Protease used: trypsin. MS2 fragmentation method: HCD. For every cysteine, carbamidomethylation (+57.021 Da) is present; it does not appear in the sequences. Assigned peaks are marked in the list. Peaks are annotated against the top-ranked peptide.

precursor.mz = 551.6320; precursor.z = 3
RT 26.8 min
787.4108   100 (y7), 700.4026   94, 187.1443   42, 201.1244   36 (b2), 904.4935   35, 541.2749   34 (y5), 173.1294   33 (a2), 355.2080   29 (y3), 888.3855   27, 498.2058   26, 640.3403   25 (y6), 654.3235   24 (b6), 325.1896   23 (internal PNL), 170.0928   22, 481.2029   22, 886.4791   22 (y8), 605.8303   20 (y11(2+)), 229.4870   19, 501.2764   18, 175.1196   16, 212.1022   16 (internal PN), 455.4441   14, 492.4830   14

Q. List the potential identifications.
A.
- LSNQPNLVFVGEHAK (confidence 99%)

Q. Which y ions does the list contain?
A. y3, y5, y6, y7, y8 and y11.

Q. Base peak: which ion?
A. The signal at m/z 787.4108 is annotated y7: the last 7 residues (FVGEHAK), charge 1+.

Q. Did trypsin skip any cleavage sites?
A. None present.